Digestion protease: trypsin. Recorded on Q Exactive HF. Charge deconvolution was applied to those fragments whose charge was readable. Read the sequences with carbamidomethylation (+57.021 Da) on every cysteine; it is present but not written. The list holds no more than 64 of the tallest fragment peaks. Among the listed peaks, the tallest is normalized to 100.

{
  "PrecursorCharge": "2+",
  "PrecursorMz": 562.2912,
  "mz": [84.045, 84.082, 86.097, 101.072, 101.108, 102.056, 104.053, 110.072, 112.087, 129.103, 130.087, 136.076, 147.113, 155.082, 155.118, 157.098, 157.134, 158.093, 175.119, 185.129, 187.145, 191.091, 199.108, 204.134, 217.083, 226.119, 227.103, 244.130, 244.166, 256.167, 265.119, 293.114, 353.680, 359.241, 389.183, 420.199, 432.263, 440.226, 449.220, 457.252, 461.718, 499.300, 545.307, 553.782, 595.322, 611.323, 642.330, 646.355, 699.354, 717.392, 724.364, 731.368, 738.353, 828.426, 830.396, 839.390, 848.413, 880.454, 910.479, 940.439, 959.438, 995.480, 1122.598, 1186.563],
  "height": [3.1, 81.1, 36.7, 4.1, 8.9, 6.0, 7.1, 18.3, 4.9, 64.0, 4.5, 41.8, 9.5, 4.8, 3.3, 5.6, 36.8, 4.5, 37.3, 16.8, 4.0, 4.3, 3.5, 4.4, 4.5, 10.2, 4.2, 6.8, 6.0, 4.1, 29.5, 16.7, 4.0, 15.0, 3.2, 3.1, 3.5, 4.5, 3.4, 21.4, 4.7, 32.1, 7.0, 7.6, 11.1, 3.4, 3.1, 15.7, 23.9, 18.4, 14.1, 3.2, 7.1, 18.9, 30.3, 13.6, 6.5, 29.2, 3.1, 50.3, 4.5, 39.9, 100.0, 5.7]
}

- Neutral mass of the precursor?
  1122.568 Da; that is (m/z − 1.00728) times 2.

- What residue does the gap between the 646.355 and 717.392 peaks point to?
  It works out to 71.037, which fits alanine (A) (residue mass 71.037).

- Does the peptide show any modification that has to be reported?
  Negative.

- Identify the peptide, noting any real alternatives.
  KDYATADAIR
Estimated confidence: high
Not ruled out: none

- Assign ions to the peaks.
  - 84.082: imm K-NH3
- 136.076: imm Y
- 995.480: y9
- 175.119: y1
- 86.097: imm L/I
- 880.454: y8
- 717.392: y7
- 646.355: y6
- 359.241: y3
- 226.119: b2-H2O
- 101.108: a1
- 553.782: p-NH3²⁺
- 545.307: y5
- 244.130: b2
- 112.087: imm R-NH3
- 158.093: y1-NH3
- 227.103: b2-NH3
- 389.183: b3-H2O

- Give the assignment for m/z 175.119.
  You are looking at y1 at m/z 175.119, which corresponds to the last residue (R), charge 1+.